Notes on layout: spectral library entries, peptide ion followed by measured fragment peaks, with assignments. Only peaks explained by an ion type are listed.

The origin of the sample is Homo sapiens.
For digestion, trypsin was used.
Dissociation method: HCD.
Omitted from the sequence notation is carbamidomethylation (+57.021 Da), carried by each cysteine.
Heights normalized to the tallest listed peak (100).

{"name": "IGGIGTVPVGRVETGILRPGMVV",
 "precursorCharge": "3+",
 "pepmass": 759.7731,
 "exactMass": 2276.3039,
 "ions": [[118.086, 1, "y1"], [143.118, 15, "a2"], [171.112, 11, "b2"], [200.139, 6, "a3"], [228.134, 30, "b3"], [285.155, 6, "GGIG internal"], [296.196, 2, "VPV internal"], [313.223, 27, "a4"], [341.218, 4, "b4"], [353.218, 2, "VPVG internal"], [481.275, 5, "b6-H2O"], [502.270, 3, "y5"], [580.344, 6, "b7-H2O"], [638.364, 2, "PVGRVE internal"], [742.425, 4, "y14²⁺"], [753.770, 3, "parent-H2O³⁺"], [831.481, 3, "y16-H2O²⁺"], [831.975, 6, "y16-NH3²⁺"], [840.482, 100, "y16²⁺"], [890.017, 20, "y17²⁺"], [940.542, 19, "y18²⁺"], [960.047, 7, "y19-H2O²⁺"], [969.051, 84, "y19²⁺"], [1025.598, 5, "y20²⁺"], [1042.607, 3, "y10"], [1054.105, 9, "y21²⁺"], [1073.610, 3, "y22-H2O²⁺"], [1082.616, 27, "y22²⁺"], [1270.717, 1, "y12"]]}
ID confidence: almost certain

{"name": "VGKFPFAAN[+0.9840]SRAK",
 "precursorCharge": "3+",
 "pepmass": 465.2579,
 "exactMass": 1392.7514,
 "ions": [[120.081, 100, "immonium F"], [129.102, 63, "a2"], [130.086, 24, "y1-NH3"], [147.113, 39, "y1"], [200.139, 9, "y2-H2O"], [201.123, 9, "y2-NH3"], [324.175, 5, "y6²⁺"], [461.285, 16, "y4"], [481.756, 9, "y9²⁺"], [555.290, 5, "y10²⁺"], [576.309, 18, "y5"], [647.348, 13, "y6"], [658.370, 6, "b6-H2O"], [718.383, 7, "y7"]]}
ID confidence: almost certain